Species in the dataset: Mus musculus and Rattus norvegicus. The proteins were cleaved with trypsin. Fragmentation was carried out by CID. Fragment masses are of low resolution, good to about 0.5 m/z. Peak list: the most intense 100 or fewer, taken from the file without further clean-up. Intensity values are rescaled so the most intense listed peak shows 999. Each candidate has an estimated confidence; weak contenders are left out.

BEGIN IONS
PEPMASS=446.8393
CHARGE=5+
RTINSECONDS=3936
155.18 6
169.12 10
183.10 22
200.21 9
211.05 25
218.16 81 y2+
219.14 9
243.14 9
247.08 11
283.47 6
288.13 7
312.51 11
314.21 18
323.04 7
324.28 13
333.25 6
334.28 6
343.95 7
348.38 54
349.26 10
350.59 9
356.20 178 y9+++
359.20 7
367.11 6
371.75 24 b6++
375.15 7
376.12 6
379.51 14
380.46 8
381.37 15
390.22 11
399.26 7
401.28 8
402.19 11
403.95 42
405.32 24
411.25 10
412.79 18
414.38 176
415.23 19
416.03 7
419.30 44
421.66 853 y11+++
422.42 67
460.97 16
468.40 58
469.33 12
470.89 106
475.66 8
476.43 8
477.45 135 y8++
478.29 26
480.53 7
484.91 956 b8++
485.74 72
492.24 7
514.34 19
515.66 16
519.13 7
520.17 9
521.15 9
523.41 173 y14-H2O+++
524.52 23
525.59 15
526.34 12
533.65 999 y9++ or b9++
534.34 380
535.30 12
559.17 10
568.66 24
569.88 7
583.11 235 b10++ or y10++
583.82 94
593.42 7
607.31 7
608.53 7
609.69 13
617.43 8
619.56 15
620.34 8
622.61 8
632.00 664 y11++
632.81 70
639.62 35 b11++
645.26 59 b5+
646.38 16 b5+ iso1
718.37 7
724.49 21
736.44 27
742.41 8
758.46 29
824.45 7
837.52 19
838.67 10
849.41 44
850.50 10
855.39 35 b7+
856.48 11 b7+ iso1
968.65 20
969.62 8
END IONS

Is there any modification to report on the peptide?
No reportable modification.

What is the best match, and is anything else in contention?
MDELRPLIPVLEEYKADAK [99%]

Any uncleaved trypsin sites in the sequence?
Yes: after K15 (1 in all).

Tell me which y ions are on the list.
y2, y8, y9 and y11.

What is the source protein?
Noelin (Olfm1, O88998, Mus musculus), residues 158 to 176 (not unique: other genes encoding it, 1).

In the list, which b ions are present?
b5, b6, b7, b8 and b11.